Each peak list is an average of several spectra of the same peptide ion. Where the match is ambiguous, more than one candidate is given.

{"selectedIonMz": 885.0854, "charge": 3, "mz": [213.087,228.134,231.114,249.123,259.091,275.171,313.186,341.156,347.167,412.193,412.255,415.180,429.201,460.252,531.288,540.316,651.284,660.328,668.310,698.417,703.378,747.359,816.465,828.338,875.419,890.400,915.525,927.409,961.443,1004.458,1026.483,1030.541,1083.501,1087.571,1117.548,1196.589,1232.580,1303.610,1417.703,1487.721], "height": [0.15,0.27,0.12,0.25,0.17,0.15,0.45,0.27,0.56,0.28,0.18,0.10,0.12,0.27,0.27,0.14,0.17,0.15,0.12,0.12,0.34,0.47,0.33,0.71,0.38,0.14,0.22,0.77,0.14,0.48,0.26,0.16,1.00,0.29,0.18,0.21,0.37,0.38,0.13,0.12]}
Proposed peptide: EFPDYTWQVAIADLEQSEAIGDR
Probability: 0.99
PTMs: none; Molecular formula: C118H173N29O41; Calculated mass: 2652.2344 Da; Intensity explained: 37%; Backbone bonds with an ion: 11 of 22; Protein: Hydrogenase-1 operon protein HyaE (hyaE, P19931); Location: 64-86
Fragment assignments: {"a2+": 249.123, "y3+": 347.167, "internal QVAI": 412.255, "y8-H2O++": 429.201, "y4+": 460.252, "y5+": 531.288, "y6+": 660.328, "y7+": 747.359, "y8+": 875.419, "y9+": 1004.458, "y10+": 1117.548, "y11+": 1232.580, "y12+": 1303.610, "y14+": 1487.721}

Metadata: The origin of the sample is Escherichia coli. The spectra were recorded with HCD fragmentation.